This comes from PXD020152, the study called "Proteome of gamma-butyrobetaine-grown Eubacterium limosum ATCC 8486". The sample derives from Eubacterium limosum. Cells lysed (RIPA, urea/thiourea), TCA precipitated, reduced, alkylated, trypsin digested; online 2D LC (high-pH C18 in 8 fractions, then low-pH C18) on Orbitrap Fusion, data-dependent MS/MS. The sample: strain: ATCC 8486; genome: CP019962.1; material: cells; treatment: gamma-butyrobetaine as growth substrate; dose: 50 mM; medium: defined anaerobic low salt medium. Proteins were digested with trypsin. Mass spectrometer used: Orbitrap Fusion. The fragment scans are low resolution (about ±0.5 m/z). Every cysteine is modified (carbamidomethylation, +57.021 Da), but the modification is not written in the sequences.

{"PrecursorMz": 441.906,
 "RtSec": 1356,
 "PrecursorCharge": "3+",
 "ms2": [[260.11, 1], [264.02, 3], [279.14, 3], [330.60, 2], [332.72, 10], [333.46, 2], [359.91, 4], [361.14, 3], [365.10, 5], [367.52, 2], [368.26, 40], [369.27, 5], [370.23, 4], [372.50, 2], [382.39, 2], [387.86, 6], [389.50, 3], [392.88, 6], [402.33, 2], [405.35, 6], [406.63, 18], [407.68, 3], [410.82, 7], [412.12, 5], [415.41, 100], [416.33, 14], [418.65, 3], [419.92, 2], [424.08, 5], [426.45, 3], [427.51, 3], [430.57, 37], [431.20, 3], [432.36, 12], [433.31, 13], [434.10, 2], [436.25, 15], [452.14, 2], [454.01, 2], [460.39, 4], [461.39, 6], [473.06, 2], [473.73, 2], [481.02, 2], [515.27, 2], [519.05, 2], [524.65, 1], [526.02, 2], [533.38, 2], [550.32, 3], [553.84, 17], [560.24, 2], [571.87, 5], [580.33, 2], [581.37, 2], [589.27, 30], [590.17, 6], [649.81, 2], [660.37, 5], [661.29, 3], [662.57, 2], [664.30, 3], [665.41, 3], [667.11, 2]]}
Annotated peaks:
m/z 332.72: b7^2
m/z 365.10: b4
m/z 368.26: b8^2
m/z 460.39: y4
m/z 550.32: b6
m/z 589.27: y5 or b12^2
m/z 660.37: y6
m/z 664.30: b7
Candidate: HGGIANNAEVTIK
Certainty: 99%
Modified residues: none | Calculated mass: 1322.6943 Da | Bonds covered: 5 of 12 | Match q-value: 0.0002 | Species: Eubacterium limosum | Observed mass: 1322.696 Da | Order taken from the database: H1-I4, A5-N6, V10-K13